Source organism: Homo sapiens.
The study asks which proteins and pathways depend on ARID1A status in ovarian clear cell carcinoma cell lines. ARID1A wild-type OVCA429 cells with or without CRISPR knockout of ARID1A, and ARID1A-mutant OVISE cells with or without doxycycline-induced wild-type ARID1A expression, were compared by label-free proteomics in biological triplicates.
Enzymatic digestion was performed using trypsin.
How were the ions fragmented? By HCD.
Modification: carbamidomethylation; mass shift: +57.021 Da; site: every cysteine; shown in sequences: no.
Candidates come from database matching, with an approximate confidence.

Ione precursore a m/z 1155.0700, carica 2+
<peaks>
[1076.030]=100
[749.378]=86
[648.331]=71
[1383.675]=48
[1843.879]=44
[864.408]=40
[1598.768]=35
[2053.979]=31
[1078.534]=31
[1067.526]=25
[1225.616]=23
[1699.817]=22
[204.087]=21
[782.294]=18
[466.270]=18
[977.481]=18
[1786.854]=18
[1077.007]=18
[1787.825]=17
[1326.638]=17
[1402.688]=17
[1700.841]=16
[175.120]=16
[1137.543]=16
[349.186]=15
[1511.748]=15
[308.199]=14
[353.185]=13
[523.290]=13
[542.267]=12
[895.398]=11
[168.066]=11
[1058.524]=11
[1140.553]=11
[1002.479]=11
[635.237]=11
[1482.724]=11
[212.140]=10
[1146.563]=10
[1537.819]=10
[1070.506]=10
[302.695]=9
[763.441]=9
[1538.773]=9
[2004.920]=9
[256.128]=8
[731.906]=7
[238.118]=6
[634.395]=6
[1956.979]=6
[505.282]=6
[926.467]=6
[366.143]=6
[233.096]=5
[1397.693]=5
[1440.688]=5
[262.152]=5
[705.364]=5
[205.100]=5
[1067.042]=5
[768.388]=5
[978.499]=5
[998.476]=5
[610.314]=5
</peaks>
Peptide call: TGPPLGSTSQGTFTLDTPTTSSR
Confidence: 99%
Next best: none
Mods: none
Elemental formula: C97H157N27O38
Calculated monoisotopic mass: 2308.1183 Da
Precursor mass error: +3.1 ppm
Share of listed intensity explained: 70%
Cleavages seen: 19 of 22
Protein's organism: Homo sapiens
Neutral mass: 2308.125 Da
Order not shown by the fragments: T1-G2, P18-T20
What each peak is:
y1: 175.120
y2: 262.152
y3: 349.186
y6: 648.331
y7: 749.378
y8: 864.408
y9: 977.481
y10: 1078.534
y11: 1225.616
y12: 1326.638
y13: 1383.675
y14: 1511.748
y15: 1598.768
y16: 1699.817
y17: 1786.854
y18: 1843.879
y19: 1956.979
y20: 2053.979
y21++: 1076.030
b3: 256.128
b4: 353.185
b5: 466.270
b6: 523.290
b7: 610.314
b10: 926.467
y21-H2O++: 1067.042
y21-NH3++: 1067.526
b3-H2O: 238.118
b6-H2O: 505.282
prec-NH3++: 1146.563
internal PPL: 308.199